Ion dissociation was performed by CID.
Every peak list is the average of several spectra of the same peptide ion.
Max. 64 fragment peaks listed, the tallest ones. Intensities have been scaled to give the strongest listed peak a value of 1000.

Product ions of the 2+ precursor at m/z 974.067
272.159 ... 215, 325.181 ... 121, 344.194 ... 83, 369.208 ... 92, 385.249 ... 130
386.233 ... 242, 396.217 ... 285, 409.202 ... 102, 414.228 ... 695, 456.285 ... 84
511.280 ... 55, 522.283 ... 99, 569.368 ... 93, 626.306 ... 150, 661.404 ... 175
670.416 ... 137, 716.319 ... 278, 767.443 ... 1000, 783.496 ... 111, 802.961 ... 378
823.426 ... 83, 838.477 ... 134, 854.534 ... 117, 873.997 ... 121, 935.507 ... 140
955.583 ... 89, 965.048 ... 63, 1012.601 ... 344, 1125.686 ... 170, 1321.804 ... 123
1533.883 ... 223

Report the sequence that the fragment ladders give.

The neutral mass calculated from the precursor m/z 974.067 and charge 2+ is 1946.119 Da.

The y series is read from the C-terminus and starts from water plus a proton (19.018):
y(n) 385.249: +366.231 = residues not identified by this step
y(n) 456.285: +71.036 = A
y(n) 569.368: +113.083 = L/I
y(n) 670.416: +101.048 = T
y(n) 783.496: +113.080 = L/I
y(n) 854.534: +71.038 = A
y(n) 955.583: +101.049 = T
y(n) 1012.601: +57.018 = G
y(n) 1125.686: +113.085 = L/I
y(n) 1321.804: +196.118 = a gap consistent with P + V
y(n) 1533.883: +212.079 = a gap consistent with D + P
Difference between MH+ and the last y ion: 413.24 = residues not identified by this step

b series | from N-terminus | start H+ (1.007):
b(n) 272.159: +271.152 = residues not identified by this step
b(n) 414.228: +142.069 = a gap consistent with A + A
b(n) 511.280: +97.052 = P
b(n) 626.306: +115.026 = D
b(n) 935.507: +309.201 = residues not identified by this step

Together the steps give <gap 271.152><gap 142.069>PD<gap 196.118>LGTALTLA<gap 366.231>, with each open stretch written as its mass. L stands for leucine or isoleucine, which have the same mass.

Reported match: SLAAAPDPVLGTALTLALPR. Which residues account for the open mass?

271.152: SLA, 271.153 by calculation
142.069: AA, 142.074 by calculation
196.118: PV, 196.121 by calculation
366.231: LPR, 366.238 by calculation
Calculated mass 1946.120 Da; observed 1946.119 Da.

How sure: very high, 99%
Labelled peaks: 272.159 is b3, 325.181 is b4-H2O, 385.249 is y3, 386.233 is a5, 396.217 is b5-H2O, 409.202 is int. PDPV, 414.228 is b5, 456.285 is y4, 511.280 is b6, 522.283 is int. PDPVL, 569.368 is y5, 626.306 is b7, 661.404 is y13++, 670.416 is y6, 767.443 is y15++, 783.496 is y7, 802.961 is y16++, 838.477 is y17++, 854.534 is y8, 873.997 is y18++, 935.507 is b10, 955.583 is y9, 965.048 is prec-H2O++, 1012.601 is y10, 1125.686 is y11, 1321.804 is y13, 1533.883 is y15